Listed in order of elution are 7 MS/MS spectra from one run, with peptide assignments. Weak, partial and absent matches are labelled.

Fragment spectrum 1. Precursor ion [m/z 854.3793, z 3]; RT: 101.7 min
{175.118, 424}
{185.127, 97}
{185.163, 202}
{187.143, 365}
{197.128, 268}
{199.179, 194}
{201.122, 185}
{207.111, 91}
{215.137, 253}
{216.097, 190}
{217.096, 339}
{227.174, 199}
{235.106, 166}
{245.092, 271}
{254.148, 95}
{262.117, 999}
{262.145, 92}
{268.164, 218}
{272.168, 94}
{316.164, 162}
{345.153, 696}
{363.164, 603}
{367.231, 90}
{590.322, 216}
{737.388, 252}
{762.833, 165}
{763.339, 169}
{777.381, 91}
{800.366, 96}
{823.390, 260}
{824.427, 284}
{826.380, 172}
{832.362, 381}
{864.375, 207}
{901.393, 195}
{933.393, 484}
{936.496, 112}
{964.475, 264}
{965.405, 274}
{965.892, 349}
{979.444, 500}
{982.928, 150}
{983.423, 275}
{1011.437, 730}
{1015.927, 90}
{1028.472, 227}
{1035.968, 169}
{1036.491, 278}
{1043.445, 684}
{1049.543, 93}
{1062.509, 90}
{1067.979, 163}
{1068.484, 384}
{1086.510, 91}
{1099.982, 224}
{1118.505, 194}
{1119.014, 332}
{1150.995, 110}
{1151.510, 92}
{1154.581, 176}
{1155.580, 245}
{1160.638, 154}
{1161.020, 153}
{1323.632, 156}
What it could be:
* FNTIGVSDGISM[Oxidation]GTDGMSYSLQSR, carrying a sodium ion in place of a proton (+21.982 Da) at an undetermined site, outside chance
Measured neutral mass: 2560.116 Da
Ion assignments:
{175.118, 424} = y1
{185.127, 97} = ?
{185.163, 202} = ?
{187.143, 365} = ?
{197.128, 268} = ?
{199.179, 194} = ?
{201.122, 185} = ?
{207.111, 91} = ?
{215.137, 253} = ?
{216.097, 190} = ?
{217.096, 339} = ?
{227.174, 199} = ?
{235.106, 166} = ?
{245.092, 271} = b2-NH3
{254.148, 95} = ?
{262.117, 999} = b2
{262.145, 92} = ?
{268.164, 218} = ?
{272.168, 94} = ?
{316.164, 162} = ?
{345.153, 696} = b3-H2O
{363.164, 603} = b3
{367.231, 90} = ?
{590.322, 216} = y5
{737.388, 252} = ?
{762.833, 165} = ?
{763.339, 169} = ?
{777.381, 91} = ?
{800.366, 96} = ?
{823.390, 260} = y7-NH3
{824.427, 284} = ?
{826.380, 172} = ?
{832.362, 381} = ?
{864.375, 207} = ?
{901.393, 195} = ?
{933.393, 484} = ?
{936.496, 112} = ?
{964.475, 264} = ?
{965.405, 274} = ?
{965.892, 349} = ?
{979.444, 500} = ?
{982.928, 150} = ?
{983.423, 275} = ?
{1011.437, 730} = y20-CH4SO²⁺
{1015.927, 90} = ?
{1028.472, 227} = y9
{1035.968, 169} = ?
{1036.491, 278} = ?
{1043.445, 684} = y20²⁺
{1049.543, 93} = ?
{1062.509, 90} = ?
{1067.979, 163} = y21-CH4SO²⁺
{1068.484, 384} = y21-CH4SO²⁺ isotope
{1086.510, 91} = ?
{1099.982, 224} = y21²⁺
{1118.505, 194} = ?
{1119.014, 332} = ?
{1150.995, 110} = ?
{1151.510, 92} = ?
{1154.581, 176} = ?
{1155.580, 245} = ?
{1160.638, 154} = ?
{1161.020, 153} = ?
{1323.632, 156} = ?

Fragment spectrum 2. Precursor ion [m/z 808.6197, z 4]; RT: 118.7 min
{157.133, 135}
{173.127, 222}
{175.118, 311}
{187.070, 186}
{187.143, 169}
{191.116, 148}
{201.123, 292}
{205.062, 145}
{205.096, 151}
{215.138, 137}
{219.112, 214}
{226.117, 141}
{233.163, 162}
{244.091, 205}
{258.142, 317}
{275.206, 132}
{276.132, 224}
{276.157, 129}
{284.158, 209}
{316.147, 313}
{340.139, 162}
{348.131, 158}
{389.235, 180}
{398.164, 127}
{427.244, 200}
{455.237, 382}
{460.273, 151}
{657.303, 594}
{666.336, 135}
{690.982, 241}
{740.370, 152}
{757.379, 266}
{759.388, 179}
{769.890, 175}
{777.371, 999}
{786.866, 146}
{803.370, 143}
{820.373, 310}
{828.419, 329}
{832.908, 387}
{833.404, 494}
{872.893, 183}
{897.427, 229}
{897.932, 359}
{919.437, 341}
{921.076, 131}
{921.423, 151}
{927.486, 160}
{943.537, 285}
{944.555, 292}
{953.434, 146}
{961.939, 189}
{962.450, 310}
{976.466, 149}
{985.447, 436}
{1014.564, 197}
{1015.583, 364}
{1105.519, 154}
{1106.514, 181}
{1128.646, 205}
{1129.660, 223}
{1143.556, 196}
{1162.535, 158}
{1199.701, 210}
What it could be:
* AFVHW[Oxidation]YVGEGM[Oxidation]EEGEFSEAREDLAALEK, favoured
Measured neutral mass: 3230.450 Da
Ion assignments:
{157.133, 135} = ?
{173.127, 222} = ?
{175.118, 311} = ?
{187.070, 186} = ?
{187.143, 169} = ?
{191.116, 148} = a2
{201.123, 292} = ?
{205.062, 145} = ?
{205.096, 151} = ?
{215.138, 137} = ?
{219.112, 214} = b2
{226.117, 141} = ?
{233.163, 162} = ?
{244.091, 205} = int(GEG)
{258.142, 317} = y2-H2O
{275.206, 132} = ?
{276.132, 224} = ?
{276.157, 129} = y2
{284.158, 209} = ?
{316.147, 313} = ?
{340.139, 162} = ?
{348.131, 158} = ?
{389.235, 180} = y3
{398.164, 127} = ?
{427.244, 200} = a4
{455.237, 382} = b4
{460.273, 151} = y4
{657.303, 594} = b5
{666.336, 135} = y12²⁺
{690.982, 241} = ?
{740.370, 152} = ?
{757.379, 266} = ?
{759.388, 179} = ?
{769.890, 175} = ?
{777.371, 999} = ?
{786.866, 146} = ?
{803.370, 143} = ?
{820.373, 310} = b6
{828.419, 329} = ?
{832.908, 387} = y15²⁺
{833.404, 494} = y15²⁺ isotope
{872.893, 183} = ?
{897.427, 229} = y16²⁺
{897.932, 359} = y16²⁺ isotope
{919.437, 341} = b7
{921.076, 131} = ?
{921.423, 151} = ?
{927.486, 160} = ?
{943.537, 285} = ?
{944.555, 292} = ?
{953.434, 146} = y17-NH3²⁺
{961.939, 189} = y17²⁺
{962.450, 310} = ?
{976.466, 149} = b8
{985.447, 436} = ?
{1014.564, 197} = ?
{1015.583, 364} = ?
{1105.519, 154} = b9
{1106.514, 181} = b9 isotope
{1128.646, 205} = ?
{1129.660, 223} = ?
{1143.556, 196} = ?
{1162.535, 158} = b10
{1199.701, 210} = ?

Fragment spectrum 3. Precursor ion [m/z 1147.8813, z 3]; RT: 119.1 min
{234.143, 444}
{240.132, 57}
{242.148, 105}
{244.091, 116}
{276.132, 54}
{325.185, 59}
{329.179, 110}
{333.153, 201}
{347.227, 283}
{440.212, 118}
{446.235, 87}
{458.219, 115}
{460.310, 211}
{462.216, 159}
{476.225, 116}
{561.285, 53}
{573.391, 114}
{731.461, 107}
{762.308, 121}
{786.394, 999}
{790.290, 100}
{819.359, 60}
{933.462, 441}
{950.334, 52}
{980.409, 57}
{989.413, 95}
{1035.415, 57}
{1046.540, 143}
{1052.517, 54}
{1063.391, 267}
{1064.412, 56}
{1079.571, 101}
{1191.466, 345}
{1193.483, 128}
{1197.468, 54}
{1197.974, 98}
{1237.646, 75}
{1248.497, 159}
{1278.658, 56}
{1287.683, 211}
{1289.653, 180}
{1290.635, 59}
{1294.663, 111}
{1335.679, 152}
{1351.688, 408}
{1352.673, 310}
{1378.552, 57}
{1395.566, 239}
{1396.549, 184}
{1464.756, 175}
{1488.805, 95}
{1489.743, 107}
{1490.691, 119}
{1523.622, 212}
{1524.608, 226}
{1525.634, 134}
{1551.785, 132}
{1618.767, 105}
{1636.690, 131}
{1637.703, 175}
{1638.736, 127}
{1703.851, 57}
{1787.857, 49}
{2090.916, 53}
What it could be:
* KEAESC[Carbamidomethyl]DC[Carbamidomethyl]LQGFQISHSLGGGTGAGM[Dioxidation]GTLLISK, uncertain
Measured neutral mass: 3440.622 Da
Ion assignments:
{234.143, 444} = y2
{240.132, 57} = b2-H2O
{242.148, 105} = ?
{244.091, 116} = ?
{276.132, 54} = ?
{325.185, 59} = ?
{329.179, 110} = b3
{333.153, 201} = int(QGF)
{347.227, 283} = y3
{440.212, 118} = b4-H2O
{446.235, 87} = int(LQGF)
{458.219, 115} = b4
{460.310, 211} = y4
{462.216, 159} = ?
{476.225, 116} = ?
{561.285, 53} = ?
{573.391, 114} = y5
{731.461, 107} = y7
{762.308, 121} = ?
{786.394, 999} = ?
{790.290, 100} = ?
{819.359, 60} = ?
{933.462, 441} = ?
{950.334, 52} = ?
{980.409, 57} = b17-H2O²⁺
{989.413, 95} = b17²⁺
{1035.415, 57} = ?
{1046.540, 143} = ?
{1052.517, 54} = ?
{1063.391, 267} = ?
{1064.412, 56} = ?
{1079.571, 101} = y11
{1191.466, 345} = ?
{1193.483, 128} = ?
{1197.468, 54} = ?
{1197.974, 98} = ?
{1237.646, 75} = y13
{1248.497, 159} = ?
{1278.658, 56} = ?
{1287.683, 211} = ?
{1289.653, 180} = ?
{1290.635, 59} = ?
{1294.663, 111} = y14
{1335.679, 152} = ?
{1351.688, 408} = y15
{1352.673, 310} = ?
{1378.552, 57} = ?
{1395.566, 239} = ?
{1396.549, 184} = ?
{1464.756, 175} = y16
{1488.805, 95} = ?
{1489.743, 107} = ?
{1490.691, 119} = ?
{1523.622, 212} = ?
{1524.608, 226} = ?
{1525.634, 134} = ?
{1551.785, 132} = y17
{1618.767, 105} = ?
{1636.690, 131} = ?
{1637.703, 175} = ?
{1638.736, 127} = ?
{1703.851, 57} = ?
{1787.857, 49} = ?
{2090.916, 53} = b18

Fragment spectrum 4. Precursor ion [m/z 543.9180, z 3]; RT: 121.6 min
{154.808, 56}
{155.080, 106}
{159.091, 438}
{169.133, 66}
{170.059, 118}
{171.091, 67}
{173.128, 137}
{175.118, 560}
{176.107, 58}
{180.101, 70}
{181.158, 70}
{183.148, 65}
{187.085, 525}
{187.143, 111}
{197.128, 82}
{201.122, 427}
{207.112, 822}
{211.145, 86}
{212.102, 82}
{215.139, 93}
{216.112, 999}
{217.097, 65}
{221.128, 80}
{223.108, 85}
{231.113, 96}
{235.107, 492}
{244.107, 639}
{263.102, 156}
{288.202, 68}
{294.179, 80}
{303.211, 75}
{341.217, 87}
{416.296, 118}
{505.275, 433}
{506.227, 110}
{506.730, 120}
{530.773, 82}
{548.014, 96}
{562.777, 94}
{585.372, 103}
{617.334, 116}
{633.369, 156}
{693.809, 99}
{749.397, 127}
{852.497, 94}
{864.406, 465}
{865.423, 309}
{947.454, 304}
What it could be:
* GWFDLM[Oxidation]DDW[Dioxidation]LKR, probable
PTMs: oxidation on M6 and dioxidation on W9
Formula: C74H104N18O22S
Measured neutral mass: 1628.732 Da
Ion assignments:
{154.808, 56} = ?
{155.080, 106} = ?
{159.091, 438} = Imm-W
{169.133, 66} = ?
{170.059, 118} = ?
{171.091, 67} = ?
{173.128, 137} = ?
{175.118, 560} = y1
{176.107, 58} = ?
{180.101, 70} = ?
{181.158, 70} = ?
{183.148, 65} = ?
{187.085, 525} = ?
{187.143, 111} = ?
{197.128, 82} = ?
{201.122, 427} = ?
{207.112, 822} = ?
{211.145, 86} = ?
{212.102, 82} = ?
{215.139, 93} = ?
{216.112, 999} = a2
{217.097, 65} = ?
{221.128, 80} = ?
{223.108, 85} = ?
{231.113, 96} = ?
{235.107, 492} = ?
{244.107, 639} = b2
{263.102, 156} = ?
{288.202, 68} = ?
{294.179, 80} = ?
{303.211, 75} = y2
{341.217, 87} = ?
{416.296, 118} = y3
{505.275, 433} = ?
{506.227, 110} = y7²⁺
{506.730, 120} = y7²⁺ isotope
{530.773, 82} = y8-CH4SO²⁺
{548.014, 96} = ?
{562.777, 94} = y8²⁺
{585.372, 103} = ?
{617.334, 116} = y4-NH3
{633.369, 156} = ?
{693.809, 99} = y10²⁺
{749.397, 127} = y5
{852.497, 94} = ?
{864.406, 465} = y6
{865.423, 309} = ?
{947.454, 304} = y7-CH4SO

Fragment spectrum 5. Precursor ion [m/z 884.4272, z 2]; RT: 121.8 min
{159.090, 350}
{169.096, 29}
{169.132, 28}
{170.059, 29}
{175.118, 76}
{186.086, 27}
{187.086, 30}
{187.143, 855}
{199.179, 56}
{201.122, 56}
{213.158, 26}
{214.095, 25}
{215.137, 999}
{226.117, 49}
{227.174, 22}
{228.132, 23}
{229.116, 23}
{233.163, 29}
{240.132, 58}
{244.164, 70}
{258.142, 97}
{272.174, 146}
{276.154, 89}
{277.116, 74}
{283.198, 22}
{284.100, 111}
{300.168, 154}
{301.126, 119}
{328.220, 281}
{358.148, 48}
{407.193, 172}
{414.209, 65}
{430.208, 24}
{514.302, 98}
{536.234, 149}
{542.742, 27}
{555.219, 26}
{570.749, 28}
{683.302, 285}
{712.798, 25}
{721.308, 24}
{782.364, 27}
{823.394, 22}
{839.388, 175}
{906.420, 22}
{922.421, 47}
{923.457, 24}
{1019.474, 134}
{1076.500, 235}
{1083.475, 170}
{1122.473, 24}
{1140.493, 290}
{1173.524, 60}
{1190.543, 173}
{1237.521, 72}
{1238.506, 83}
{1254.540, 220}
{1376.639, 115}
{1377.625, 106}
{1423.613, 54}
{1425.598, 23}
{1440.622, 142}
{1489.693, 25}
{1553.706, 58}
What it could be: no confident match
Measured neutral mass: 1766.840 Da

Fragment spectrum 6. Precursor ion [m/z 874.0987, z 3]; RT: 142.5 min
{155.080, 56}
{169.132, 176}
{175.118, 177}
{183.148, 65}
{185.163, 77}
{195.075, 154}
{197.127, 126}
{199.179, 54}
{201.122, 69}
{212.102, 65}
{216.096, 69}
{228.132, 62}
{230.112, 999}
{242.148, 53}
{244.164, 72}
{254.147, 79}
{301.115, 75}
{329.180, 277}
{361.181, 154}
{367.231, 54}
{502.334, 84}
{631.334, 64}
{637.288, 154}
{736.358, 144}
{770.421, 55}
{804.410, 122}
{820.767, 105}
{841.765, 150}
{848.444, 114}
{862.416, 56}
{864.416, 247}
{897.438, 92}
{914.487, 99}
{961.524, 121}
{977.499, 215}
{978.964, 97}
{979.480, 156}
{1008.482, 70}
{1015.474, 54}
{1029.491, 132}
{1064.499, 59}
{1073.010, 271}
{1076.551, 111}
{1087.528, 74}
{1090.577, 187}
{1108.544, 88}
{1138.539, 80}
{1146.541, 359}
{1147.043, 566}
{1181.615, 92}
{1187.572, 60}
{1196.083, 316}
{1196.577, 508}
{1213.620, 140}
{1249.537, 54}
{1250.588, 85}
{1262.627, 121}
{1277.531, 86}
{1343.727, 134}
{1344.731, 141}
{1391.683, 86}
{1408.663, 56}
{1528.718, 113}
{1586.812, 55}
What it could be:
* TQVFSTYADNQPGVLIQVFEGER, carrying a sodium ion in place of a proton (+21.982 Da) at an undetermined site, probable
Measured neutral mass: 2619.274 Da
Ion assignments:
{155.080, 56} = int(PG)
{169.132, 176} = ?
{175.118, 177} = y1
{183.148, 65} = ?
{185.163, 77} = ?
{195.075, 154} = ?
{197.127, 126} = ?
{199.179, 54} = ?
{201.122, 69} = ?
{212.102, 65} = b2-H2O
{216.096, 69} = ?
{228.132, 62} = int(QV)
{230.112, 999} = b2
{242.148, 53} = int(IQ)
{244.164, 72} = ?
{254.147, 79} = int(PGV)
{301.115, 75} = ?
{329.180, 277} = b3
{361.181, 154} = y3
{367.231, 54} = int(PGVL)
{502.334, 84} = ?
{631.334, 64} = ?
{637.288, 154} = y5
{736.358, 144} = y6
{770.421, 55} = ?
{804.410, 122} = ?
{820.767, 105} = ?
{841.765, 150} = ?
{848.444, 114} = ?
{862.416, 56} = ?
{864.416, 247} = y7
{897.438, 92} = y16²⁺
{914.487, 99} = ?
{961.524, 121} = ?
{977.499, 215} = y8
{978.964, 97} = y17²⁺
{979.480, 156} = ?
{1008.482, 70} = ?
{1015.474, 54} = ?
{1029.491, 132} = y18²⁺
{1064.499, 59} = y19-NH3²⁺
{1073.010, 271} = y19²⁺
{1076.551, 111} = ?
{1087.528, 74} = ?
{1090.577, 187} = y9
{1108.544, 88} = ?
{1138.539, 80} = ?
{1146.541, 359} = y20²⁺
{1147.043, 566} = y20²⁺ isotope
{1181.615, 92} = ?
{1187.572, 60} = y21-NH3²⁺
{1196.083, 316} = y21²⁺
{1196.577, 508} = y21²⁺ isotope
{1213.620, 140} = ?
{1249.537, 54} = a11
{1250.588, 85} = ?
{1262.627, 121} = ?
{1277.531, 86} = b11
{1343.727, 134} = y12
{1344.731, 141} = y12 isotope
{1391.683, 86} = ?
{1408.663, 56} = ?
{1528.718, 113} = ?
{1586.812, 55} = ?

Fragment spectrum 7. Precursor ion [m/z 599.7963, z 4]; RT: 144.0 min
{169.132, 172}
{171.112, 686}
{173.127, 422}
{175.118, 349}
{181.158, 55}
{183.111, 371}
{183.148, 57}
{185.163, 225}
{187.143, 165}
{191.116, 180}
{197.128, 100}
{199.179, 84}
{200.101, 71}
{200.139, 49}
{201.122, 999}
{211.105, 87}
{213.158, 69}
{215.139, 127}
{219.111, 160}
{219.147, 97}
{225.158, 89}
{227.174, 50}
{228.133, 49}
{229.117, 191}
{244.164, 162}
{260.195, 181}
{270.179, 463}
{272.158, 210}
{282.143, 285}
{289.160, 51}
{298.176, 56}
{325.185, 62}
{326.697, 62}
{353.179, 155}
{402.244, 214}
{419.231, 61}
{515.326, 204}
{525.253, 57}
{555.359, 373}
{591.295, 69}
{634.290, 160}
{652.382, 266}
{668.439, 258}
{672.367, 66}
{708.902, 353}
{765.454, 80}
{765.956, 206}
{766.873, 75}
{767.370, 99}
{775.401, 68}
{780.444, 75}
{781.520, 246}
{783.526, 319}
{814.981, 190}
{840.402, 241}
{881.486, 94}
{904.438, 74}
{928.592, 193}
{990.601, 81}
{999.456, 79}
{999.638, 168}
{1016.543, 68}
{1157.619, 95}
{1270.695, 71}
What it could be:
* EVAAFAQFGSDLDAATQHLLNR with a sodium ion in place of a proton (+21.982 Da) (unlocalised), probable
Measured neutral mass: 2395.156 Da
Ion assignments:
{169.132, 172} = ?
{171.112, 686} = ?
{173.127, 422} = ?
{175.118, 349} = y1
{181.158, 55} = ?
{183.111, 371} = ?
{183.148, 57} = ?
{185.163, 225} = ?
{187.143, 165} = ?
{191.116, 180} = ?
{197.128, 100} = ?
{199.179, 84} = ?
{200.101, 71} = ?
{200.139, 49} = ?
{201.122, 999} = a2
{211.105, 87} = b2-H2O
{213.158, 69} = ?
{215.139, 127} = ?
{219.111, 160} = ?
{219.147, 97} = ?
{225.158, 89} = ?
{227.174, 50} = ?
{228.133, 49} = ?
{229.117, 191} = b2
{244.164, 162} = ?
{260.195, 181} = ?
{270.179, 463} = ?
{272.158, 210} = a3
{282.143, 285} = b3-H2O
{289.160, 51} = y2
{298.176, 56} = ?
{325.185, 62} = ?
{326.697, 62} = y5²⁺
{353.179, 155} = b4-H2O
{402.244, 214} = y3
{419.231, 61} = ?
{515.326, 204} = y4
{525.253, 57} = ?
{555.359, 373} = ?
{591.295, 69} = ?
{634.290, 160} = ?
{652.382, 266} = y5
{668.439, 258} = ?
{672.367, 66} = ?
{708.902, 353} = ?
{765.454, 80} = ?
{765.956, 206} = ?
{766.873, 75} = y14²⁺
{767.370, 99} = y14²⁺ isotope
{775.401, 68} = ?
{780.444, 75} = y6
{781.520, 246} = ?
{783.526, 319} = ?
{814.981, 190} = ?
{840.402, 241} = y15²⁺
{881.486, 94} = y7
{904.438, 74} = y16²⁺
{928.592, 193} = ?
{990.601, 81} = ?
{999.456, 79} = ?
{999.638, 168} = ?
{1016.543, 68} = ?
{1157.619, 95} = ?
{1270.695, 71} = ?

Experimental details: Proteolysis was carried out with trypsin. Measured on Q Exactive.